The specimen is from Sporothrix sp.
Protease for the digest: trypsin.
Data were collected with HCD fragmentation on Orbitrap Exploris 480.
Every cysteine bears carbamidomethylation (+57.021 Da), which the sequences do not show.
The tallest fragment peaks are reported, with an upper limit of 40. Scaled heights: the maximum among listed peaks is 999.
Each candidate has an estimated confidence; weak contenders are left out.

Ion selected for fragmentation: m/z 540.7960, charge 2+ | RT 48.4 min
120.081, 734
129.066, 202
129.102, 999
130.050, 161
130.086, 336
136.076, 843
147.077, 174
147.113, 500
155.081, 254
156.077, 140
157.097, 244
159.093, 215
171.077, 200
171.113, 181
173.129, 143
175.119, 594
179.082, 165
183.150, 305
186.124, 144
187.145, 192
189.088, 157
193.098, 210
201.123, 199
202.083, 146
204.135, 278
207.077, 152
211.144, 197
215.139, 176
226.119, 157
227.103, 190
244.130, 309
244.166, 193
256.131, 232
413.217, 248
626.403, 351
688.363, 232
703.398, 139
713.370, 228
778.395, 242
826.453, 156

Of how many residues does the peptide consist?
It contains 10 residues.

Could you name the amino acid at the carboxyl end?
The residue is lysine (K).

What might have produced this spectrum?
{"[Carbamyl]-IVHAANLDGK": 0.85, "something unlisted": 0.15}

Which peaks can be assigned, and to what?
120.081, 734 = n/a
129.066, 202 = n/a
129.102, 999 = a1
130.050, 161 = n/a
130.086, 336 = y1-NH3
136.076, 843 = n/a
147.077, 174 = n/a
147.113, 500 = y1
155.081, 254 = n/a
156.077, 140 = n/a
157.097, 244 = b1
159.093, 215 = n/a
171.077, 200 = n/a
171.113, 181 = n/a
173.129, 143 = n/a
175.119, 594 = n/a
179.082, 165 = n/a
183.150, 305 = n/a
186.124, 144 = y2-H2O
187.145, 192 = n/a
189.088, 157 = n/a
193.098, 210 = n/a
201.123, 199 = n/a
202.083, 146 = n/a
204.135, 278 = y2
207.077, 152 = n/a
211.144, 197 = n/a
215.139, 176 = n/a
226.119, 157 = n/a
227.103, 190 = n/a
244.130, 309 = n/a
244.166, 193 = n/a
256.131, 232 = n/a
413.217, 248 = y8²⁺
626.403, 351 = n/a
688.363, 232 = y7
703.398, 139 = n/a
713.370, 228 = n/a
778.395, 242 = n/a
826.453, 156 = n/a

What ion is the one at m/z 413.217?
The ion y8²⁺ gives the peak at m/z 413.217; it corresponds to the last 8 residues (HAANLDGK), charge 2+.